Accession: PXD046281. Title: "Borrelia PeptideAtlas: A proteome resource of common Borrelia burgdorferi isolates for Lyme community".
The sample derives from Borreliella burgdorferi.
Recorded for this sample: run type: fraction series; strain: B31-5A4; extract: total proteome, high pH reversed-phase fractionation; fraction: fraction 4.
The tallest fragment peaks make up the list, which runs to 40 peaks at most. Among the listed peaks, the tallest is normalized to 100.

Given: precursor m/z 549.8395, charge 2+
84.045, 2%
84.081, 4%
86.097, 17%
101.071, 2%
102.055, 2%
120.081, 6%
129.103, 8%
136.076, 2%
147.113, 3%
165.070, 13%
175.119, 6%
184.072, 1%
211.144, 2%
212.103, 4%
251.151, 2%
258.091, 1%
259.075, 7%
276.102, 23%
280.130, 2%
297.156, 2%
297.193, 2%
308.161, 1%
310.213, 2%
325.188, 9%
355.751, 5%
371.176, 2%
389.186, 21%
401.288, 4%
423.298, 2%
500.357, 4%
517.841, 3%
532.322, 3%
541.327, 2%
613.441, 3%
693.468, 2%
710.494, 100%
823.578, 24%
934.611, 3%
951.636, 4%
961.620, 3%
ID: M[Oxidation]QLPLVLIR (0.99)
Modifications: oxidation on M1
Calculated mass: 1097.6631 Da
Matched intensity: 82%
Neutral mass: 1097.664 Da
Residues whose order the peaks leave open: none
Peak assignments:
84.045, 2% <imm. Q-NH3>
84.081, 4% <unknown>
86.097, 17% <imm. L/I>
101.071, 2% <imm. Q>
102.055, 2% <unknown>
120.081, 6% <unknown>
129.103, 8% <unknown>
136.076, 2% <unknown>
147.113, 3% <unknown>
165.070, 13% <unknown>
175.119, 6% <y1>
184.072, 1% <unknown>
211.144, 2% <internal-LP>
212.103, 4% <b2-CH4SO>
251.151, 2% <unknown>
258.091, 1% <b2-H2O>
259.075, 7% <b2-NH3>
276.102, 23% <b2>
280.130, 2% <unknown>
297.156, 2% <unknown>
297.193, 2% <unknown>
308.161, 1% <unknown>
310.213, 2% <internal-PLV>
325.188, 9% <b3-CH4SO>
355.751, 5% <y6²⁺>
371.176, 2% <b3-H2O>
389.186, 21% <b3>
401.288, 4% <y3>
423.298, 2% <internal-LPLV>
500.357, 4% <y4>
517.841, 3% <parent-CH4SO²⁺>
532.322, 3% <unknown>
541.327, 2% <parent-NH3²⁺>
613.441, 3% <y5>
693.468, 2% <y6-NH3>
710.494, 100% <y6>
823.578, 24% <y7>
934.611, 3% <y8-NH3>
951.636, 4% <y8>
961.620, 3% <unknown>